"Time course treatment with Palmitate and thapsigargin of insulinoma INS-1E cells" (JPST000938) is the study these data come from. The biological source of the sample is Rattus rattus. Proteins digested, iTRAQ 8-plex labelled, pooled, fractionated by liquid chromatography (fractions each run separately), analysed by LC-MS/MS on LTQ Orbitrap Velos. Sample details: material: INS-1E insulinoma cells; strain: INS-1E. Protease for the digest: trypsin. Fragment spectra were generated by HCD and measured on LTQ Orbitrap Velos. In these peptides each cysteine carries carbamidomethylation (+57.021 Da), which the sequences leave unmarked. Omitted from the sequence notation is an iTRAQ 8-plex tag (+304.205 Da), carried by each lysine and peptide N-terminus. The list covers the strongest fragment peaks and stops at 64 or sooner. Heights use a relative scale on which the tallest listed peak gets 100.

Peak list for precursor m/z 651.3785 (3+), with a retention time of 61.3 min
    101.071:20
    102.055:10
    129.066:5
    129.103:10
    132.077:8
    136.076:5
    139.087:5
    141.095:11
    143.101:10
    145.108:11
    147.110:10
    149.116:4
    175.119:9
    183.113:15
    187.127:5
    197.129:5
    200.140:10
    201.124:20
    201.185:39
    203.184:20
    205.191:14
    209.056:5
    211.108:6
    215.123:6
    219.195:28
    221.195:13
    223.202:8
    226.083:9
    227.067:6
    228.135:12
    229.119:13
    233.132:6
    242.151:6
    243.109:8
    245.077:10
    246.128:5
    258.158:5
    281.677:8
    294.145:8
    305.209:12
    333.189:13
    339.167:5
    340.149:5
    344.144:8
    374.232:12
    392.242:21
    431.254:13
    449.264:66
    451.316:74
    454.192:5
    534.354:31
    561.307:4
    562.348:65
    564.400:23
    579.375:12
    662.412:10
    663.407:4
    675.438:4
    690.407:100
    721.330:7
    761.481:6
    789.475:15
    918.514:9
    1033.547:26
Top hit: SGLQVEDLNQLK
Match confidence: 0.99
Competing matches: nothing close
Modified residues: only the fixed ones
Molecular formula: C71[13C]14H146N22[15N]2O27
Theoretical neutral mass: 1951.1200 Da
Error: -3.2 ppm
Share of listed intensity explained: 64%
Bond coverage: 9 of 11
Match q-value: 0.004
Protein match: tetrahydrofolate synthase (Fpgs, A0ABK0LTV5)
Position in protein: 86-97
Residues the ladder does not order: L8-Q10
Marked peaks: 451.316 -> y1; 564.400 -> y2; 392.242 -> b1; 449.264 -> b2; 562.348 -> b3; 690.407 -> b4; 789.475 -> b5; 918.514 -> b6; 1033.547 -> b7; 675.438 -> y3-NH3; 431.254 -> b2-H2O; 534.354 -> a3; 662.412 -> a4; 761.481 -> a5; 200.140 -> internal-QV-CO; 201.124 -> internal-VE-CO; 211.108 -> internal-VE-H2O; 227.067 -> internal-ED-H2O; 228.135 -> internal-QV; 229.119 -> internal-VE; 242.151 -> internal-LQ; 243.109 -> internal-NQ; 245.077 -> internal-ED; 344.144 -> internal-VED; 101.071 -> immonium Q; 102.055 -> immonium E; 305.209 -> tag ion; 663.407 -> a4 isotope